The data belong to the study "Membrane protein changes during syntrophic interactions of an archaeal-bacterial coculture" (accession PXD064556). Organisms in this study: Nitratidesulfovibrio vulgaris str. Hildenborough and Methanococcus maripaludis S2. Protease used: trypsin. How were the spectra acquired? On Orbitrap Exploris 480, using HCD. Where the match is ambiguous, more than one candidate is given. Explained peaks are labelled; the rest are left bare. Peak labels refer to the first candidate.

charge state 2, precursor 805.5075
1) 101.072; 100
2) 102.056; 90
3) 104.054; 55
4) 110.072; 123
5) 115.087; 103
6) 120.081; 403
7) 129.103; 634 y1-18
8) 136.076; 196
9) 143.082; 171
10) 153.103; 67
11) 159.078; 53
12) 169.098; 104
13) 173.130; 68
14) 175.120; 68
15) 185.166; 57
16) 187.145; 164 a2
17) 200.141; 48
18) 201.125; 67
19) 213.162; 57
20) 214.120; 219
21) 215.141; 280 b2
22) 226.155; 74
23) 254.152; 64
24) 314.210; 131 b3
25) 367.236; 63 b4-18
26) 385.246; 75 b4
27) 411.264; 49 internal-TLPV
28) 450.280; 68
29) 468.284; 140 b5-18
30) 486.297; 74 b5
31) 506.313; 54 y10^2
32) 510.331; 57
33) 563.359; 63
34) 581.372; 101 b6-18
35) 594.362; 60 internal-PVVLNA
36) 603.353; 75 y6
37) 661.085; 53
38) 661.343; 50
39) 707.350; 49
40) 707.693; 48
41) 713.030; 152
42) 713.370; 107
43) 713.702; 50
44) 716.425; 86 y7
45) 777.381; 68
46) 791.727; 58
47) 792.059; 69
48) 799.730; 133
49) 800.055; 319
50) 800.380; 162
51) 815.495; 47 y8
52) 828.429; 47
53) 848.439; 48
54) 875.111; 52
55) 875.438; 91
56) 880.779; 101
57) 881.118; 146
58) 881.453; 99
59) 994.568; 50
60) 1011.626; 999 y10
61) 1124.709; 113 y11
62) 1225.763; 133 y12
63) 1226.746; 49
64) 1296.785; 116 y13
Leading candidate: TLVATLPVVLNALTGK - firm, 99%
Formula: C74H132N18O21
Intensity explained: 44%
Bonds covered: 8 of 15
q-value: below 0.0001
Source protein: Protein translocase subunit SecA (secA, Q72DV4)
Species: Nitratidesulfovibrio vulgaris
Precursor neutral mass: 1609.000 Da
Order taken from the database: T1-L2, P7-V8, N11-K16